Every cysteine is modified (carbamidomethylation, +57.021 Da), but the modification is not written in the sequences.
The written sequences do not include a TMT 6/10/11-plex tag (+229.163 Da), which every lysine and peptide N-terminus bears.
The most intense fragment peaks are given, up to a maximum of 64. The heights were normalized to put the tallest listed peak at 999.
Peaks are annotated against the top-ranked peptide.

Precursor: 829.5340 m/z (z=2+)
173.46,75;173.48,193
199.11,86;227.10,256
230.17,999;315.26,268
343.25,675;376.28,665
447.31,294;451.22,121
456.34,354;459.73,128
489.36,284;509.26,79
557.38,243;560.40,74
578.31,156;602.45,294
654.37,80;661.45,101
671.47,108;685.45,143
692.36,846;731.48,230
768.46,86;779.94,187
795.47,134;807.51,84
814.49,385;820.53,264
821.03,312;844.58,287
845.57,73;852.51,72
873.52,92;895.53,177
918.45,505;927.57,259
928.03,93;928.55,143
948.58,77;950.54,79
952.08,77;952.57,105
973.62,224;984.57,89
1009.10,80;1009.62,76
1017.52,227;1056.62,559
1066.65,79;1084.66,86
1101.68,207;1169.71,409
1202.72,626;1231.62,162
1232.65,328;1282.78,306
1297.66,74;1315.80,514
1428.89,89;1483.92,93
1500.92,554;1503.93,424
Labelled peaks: {"y1": 376.28, "y2": 489.36, "y3": 602.45, "y4": 731.48, "y5": 844.58, "y6": 973.62, "y7": 1101.68, "y8": 1202.72, "y9": 1315.80, "b1": 343.25, "b2": 456.34, "b3": 557.38, "b4": 685.45, "b5": 814.49, "b6": 927.57, "b7": 1056.62, "b8": 1169.71, "b9": 1282.78, "y7-NH3": 1084.66, "a1": 315.26, "parent-H2O(2+)": 820.53, "parent-NH3(2+)": 821.03, "cleaved tag": 230.17}
Candidates:
1. IITQELELLK: firm, 99%
Molecular formula: C71[13C]8H138N14[15N]2O21 | Calculated mass: 1657.0432 Da | Share of listed intensity explained: 56% | Cleavages seen: 9 of 9 | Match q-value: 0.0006 | Protein: Clathrin/coatomer adaptor adaptin-like N-terminal domain-containing protein (CHLRE_06g310000v5, A0A2K3DRS2) | Location: 47-56 | Taxon: Chlamydomonas reinhardtii | Precursor neutral mass: 1657.053 Da

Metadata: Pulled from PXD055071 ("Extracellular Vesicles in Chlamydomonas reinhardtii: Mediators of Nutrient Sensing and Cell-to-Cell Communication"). Material from Chlamydomonas reinhardtii was analysed. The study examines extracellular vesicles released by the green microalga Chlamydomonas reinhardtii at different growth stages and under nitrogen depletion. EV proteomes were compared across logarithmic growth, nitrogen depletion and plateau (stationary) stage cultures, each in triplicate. Sample conditions: material: extracellular vesicles from culture medium. Proteolysis was carried out with trypsin. The spectra come from Orbitrap Fusion, and fragmentation was by HCD.